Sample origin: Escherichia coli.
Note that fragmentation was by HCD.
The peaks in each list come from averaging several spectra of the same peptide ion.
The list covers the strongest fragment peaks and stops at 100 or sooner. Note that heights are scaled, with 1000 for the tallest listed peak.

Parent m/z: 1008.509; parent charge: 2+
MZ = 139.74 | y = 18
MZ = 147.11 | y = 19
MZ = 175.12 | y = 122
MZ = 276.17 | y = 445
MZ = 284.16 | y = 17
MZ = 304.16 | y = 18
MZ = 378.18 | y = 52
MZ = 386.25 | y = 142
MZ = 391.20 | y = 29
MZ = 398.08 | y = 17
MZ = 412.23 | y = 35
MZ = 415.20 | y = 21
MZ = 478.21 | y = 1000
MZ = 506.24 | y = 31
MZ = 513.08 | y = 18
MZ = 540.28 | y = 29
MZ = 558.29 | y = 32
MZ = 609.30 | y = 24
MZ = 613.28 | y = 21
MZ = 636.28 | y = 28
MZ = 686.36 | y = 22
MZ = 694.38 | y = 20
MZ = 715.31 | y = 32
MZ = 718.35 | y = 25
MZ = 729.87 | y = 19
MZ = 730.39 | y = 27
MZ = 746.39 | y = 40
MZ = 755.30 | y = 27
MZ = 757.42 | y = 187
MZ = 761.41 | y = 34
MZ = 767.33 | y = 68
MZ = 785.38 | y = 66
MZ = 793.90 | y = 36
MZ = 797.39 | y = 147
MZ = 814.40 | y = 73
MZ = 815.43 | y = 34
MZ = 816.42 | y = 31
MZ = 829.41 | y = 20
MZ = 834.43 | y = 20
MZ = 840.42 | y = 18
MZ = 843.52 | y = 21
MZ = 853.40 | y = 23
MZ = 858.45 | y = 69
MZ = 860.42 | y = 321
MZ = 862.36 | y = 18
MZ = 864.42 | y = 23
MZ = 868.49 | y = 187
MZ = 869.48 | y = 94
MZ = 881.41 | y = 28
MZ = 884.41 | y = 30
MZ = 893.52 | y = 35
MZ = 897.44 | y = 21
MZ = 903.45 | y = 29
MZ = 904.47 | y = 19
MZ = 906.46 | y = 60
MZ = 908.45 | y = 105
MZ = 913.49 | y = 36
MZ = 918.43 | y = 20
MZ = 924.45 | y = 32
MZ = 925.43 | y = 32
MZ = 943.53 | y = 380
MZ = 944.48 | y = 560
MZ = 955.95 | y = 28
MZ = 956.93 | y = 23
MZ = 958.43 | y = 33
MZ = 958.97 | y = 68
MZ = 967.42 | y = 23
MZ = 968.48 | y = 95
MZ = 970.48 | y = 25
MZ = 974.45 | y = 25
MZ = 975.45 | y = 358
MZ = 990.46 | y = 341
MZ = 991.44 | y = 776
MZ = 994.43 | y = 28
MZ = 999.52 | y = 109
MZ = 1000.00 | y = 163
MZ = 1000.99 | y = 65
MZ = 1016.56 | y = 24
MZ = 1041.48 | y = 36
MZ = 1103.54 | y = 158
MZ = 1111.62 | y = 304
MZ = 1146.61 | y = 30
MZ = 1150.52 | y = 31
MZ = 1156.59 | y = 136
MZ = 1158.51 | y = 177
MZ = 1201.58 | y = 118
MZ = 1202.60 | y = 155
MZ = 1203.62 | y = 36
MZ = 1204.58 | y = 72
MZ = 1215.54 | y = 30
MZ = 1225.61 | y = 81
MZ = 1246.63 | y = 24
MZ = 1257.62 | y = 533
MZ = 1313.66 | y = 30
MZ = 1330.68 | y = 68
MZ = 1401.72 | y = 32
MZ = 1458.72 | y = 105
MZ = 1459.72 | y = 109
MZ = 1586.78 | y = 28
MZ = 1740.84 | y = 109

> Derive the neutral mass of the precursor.
Mass (neutral) 2015.003 Da, computed as (m/z − 1.00728) × 2.

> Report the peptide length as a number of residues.
A total of 19 residues.

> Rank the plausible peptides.
  VTTGAQGAQVKN[Deamidated]NQQVDTR 0.99

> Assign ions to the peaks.
y1	175.12
y2	276.17
b3-H2O	284.16
y3	391.20
b5-H2O	412.23
b6-H2O	540.28
b6	558.29
b8	686.36
y13(2+)	729.87
y6	746.39
y14-NH3(2+)	785.38
y14(2+)	793.90
b9-NH3	797.39
b9	814.40
y15(2+)	829.41
y7	860.42
y17(2+)	908.45
b10	913.49
y8-NH3	958.43
y18(2+)	958.97
y8	975.45
precursor-H2O(2+)	999.52
precursor-NH3(2+)	1000.00
y9	1103.54
b12	1156.59
y10	1202.60
y10 13C	1203.62
y11-NH3	1313.66
y11	1330.68
y12	1401.72
y13	1458.72
y13 13C	1459.72
y14	1586.78
b17	1740.84

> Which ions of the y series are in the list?
y1, y2, y3, y6, y7, y8, y9, y10, y11, y12, y13, y14, y15, y17 and y18.